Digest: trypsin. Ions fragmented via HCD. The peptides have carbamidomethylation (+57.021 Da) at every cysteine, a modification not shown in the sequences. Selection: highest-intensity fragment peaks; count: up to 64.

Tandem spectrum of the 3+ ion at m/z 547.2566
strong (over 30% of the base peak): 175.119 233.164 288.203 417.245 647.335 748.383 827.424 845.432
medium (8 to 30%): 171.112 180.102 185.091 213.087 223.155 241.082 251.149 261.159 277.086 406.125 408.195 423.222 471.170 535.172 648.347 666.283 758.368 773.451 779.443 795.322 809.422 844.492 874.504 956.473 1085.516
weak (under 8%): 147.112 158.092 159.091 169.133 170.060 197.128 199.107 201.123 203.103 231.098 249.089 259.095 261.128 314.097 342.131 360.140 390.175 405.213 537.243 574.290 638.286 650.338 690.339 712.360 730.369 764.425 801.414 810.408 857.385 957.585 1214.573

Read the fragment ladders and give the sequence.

In neutral form, the 3+ precursor at m/z 547.2566 has a mass of 1638.748 Da.

y ions: C-terminus first, starting mass water plus a proton (19.018):
y1 175.119: +156.101 = R
y2 288.203: +113.084 = L/I
y3 417.245: +129.042 = E
y5 647.335: +230.090 = a gap (could be E + T, or M + V, in either order)
y6 748.383: +101.048 = T
y7 845.432: +97.049 = P
Going from the last y ion to the whole peptide (MH+): 794.32 = a gap that this step does not resolve

In the b series, reading runs from the N-terminus and begins at a proton (1.007):
b2 261.159: +260.152 = a gap (could be F + L/I, in either order)
b3 408.195: +147.036 = M(+15.99)
b4 537.243: +129.048 = E
b5 666.283: +129.040 = E
b6 795.322: +129.039 = E

From these steps alone: [260.152 Da]M[Oxidation]EEEPT[230.090 Da]ELR. Any L could be I.

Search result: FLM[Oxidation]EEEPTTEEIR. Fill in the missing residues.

The gap of 260.152 is FL, calculated 260.152.
The gap of 230.090 is TE, calculated 230.090.
Total: 1638.745 Da calculated, 1638.748 Da from the precursor.

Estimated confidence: 99%
Peak identities: 158.09 [y1-NH3], 171.11 [internal-PT-CO], 175.12 [y1], 185.09 [internal-TT-H2O], 199.11 [internal-PT], 203.10 [internal-TT], 213.09 [internal-TE-H2O], 231.10 [internal-TE], 233.16 [a2], 241.08 [internal-EE-H2O], 249.09 [internal-M[Oxidation]E-CO], 259.10 [internal-EE], 261.13 [internal-LM[Oxidation]], 261.16 [b2], 277.09 [internal-M[Oxidation]E], 288.20 [y2], 342.13 [internal-TEE-H2O], 360.14 [internal-TEE], 406.13 [internal-M[Oxidation]EE], 408.20 [b3], 417.25 [y3], 423.22 [y7²⁺], 535.17 [internal-M[Oxidation]EEE], 537.24 [b4], 638.29 [a5], 647.34 [y5], 666.28 [b5], 730.37 [y6-H2O], 748.38 [y6], 795.32 [b6], 827.42 [y7-H2O], 845.43 [y7], 956.47 [y8-H2O], 1085.52 [y9-H2O]